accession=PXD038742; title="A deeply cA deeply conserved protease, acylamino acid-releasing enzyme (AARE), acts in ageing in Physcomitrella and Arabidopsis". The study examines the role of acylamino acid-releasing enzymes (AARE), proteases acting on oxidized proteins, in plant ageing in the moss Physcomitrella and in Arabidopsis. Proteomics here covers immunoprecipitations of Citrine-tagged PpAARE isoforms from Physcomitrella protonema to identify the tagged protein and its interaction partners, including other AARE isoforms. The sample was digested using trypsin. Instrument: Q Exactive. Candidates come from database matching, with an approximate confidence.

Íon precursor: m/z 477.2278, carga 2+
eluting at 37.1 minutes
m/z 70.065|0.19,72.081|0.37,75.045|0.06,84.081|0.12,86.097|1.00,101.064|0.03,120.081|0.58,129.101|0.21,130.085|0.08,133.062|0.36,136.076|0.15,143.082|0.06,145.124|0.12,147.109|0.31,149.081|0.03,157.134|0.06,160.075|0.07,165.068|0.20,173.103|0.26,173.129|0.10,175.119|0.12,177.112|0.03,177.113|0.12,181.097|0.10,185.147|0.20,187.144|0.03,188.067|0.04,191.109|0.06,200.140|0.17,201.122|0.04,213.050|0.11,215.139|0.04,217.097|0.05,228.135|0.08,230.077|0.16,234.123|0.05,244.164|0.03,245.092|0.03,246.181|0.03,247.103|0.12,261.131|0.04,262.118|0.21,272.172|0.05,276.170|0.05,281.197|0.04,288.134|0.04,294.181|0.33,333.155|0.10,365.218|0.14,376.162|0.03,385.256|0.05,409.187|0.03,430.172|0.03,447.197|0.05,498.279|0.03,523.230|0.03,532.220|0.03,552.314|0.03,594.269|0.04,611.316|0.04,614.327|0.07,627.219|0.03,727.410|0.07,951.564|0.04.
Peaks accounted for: immonium L/I 86.097; immonium F 120.081; y1 133.062; b2 262.118; y2-NH3 230.077; y2 247.103; int FNA 333.155; a2 234.123; int NFNA 447.197; b5 594.269; b3 409.187; b4 523.230; b2-NH3 245.092; int NFN 376.162
Assignment: FNFNAINN 99%
Elemental formula: C43H60N12O13
Calculated monoisotopic mass: 952.4403 Da
Share of listed intensity explained: 37%
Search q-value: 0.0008
Protein match: Pre-mRNA cleavage factor Im 25 kDa subunit (LOC112285835, A0A2K1K617)
Residues: 231-238
Residues whose order the peaks leave open: F1-N2